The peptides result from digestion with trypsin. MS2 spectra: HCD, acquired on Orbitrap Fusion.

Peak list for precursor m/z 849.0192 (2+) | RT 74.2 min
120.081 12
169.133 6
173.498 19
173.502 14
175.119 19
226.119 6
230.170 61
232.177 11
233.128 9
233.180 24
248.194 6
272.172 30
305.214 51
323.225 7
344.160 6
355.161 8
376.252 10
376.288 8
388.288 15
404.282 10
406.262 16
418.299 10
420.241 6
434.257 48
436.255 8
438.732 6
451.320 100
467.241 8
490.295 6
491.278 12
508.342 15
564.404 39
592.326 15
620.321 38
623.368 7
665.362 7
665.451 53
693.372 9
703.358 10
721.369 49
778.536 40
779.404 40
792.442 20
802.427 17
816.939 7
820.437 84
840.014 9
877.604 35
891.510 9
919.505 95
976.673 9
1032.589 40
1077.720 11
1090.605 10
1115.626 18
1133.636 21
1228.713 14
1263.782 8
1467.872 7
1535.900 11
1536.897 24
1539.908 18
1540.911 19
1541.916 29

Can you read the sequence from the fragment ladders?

Precursor (2+) at m/z 849.0192: neutral mass 1696.024 Da.

The y series goes from the C-terminus, and its starting value is water plus a proton (19.018):
y1 451.320: +432.302 = K(+304.21)
y2 564.404: +113.084 = L/I
y3 665.451: +101.047 = T
y4 778.536: +113.085 = L/I
y5 877.604: +99.068 = V
y6 976.673: +99.069 = V
y7 1077.720: +101.047 = T
y 1263.782: +186.062 = a gap that may be W, or A + D, or E + G (this step gives no order)
Last y -> MH+ (whole peptide): 433.25 = E with the terminal +304.21

b ions: N-terminus first, starting mass one proton (1.007):
b1 434.257: +433.250 = E with the terminal +304.21
b2 491.278: +57.021 = G
b3 620.321: +129.043 = E
b4 721.369: +101.048 = T
b5 820.437: +99.068 = V
b6 919.505: +99.068 = V
b7 1032.589: +113.084 = L/I
b8 1133.636: +101.047 = T
Last b ion to MH+ minus water: 545.38 = a gap that may be K(+304.21) + L/I (this step gives no order)

Sequence matched: [+304.2071]-EGETVVLTLK[+304.2071] (theoretical mass 1696.027 Da). These steps cannot tell L from I.

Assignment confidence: firm, 99%
Fragment assignments: y(1) 451.320; b(6) 919.505; b(5) 820.437; y(3) 665.451; cleaved tag 305.214; b(4) 721.369; b(1) 434.257; b(7) 1032.589; y(4) 778.536; y(2) 564.404; b(3) 620.321; y(5) 877.604; b(8) 1133.636; a(5) 792.442; b(8)-H2O 1115.626; b(5)-H2O 802.427; a(1) 406.262; a(3) 592.326; b(9)-H2O 1228.713; b(2) 491.278; y(7) 1077.720; b(4)-H2O 703.358; a(6) 891.510; a(4) 693.372; precursor-H2O 2+ 840.014; y(6) 976.673; y(9) 1263.782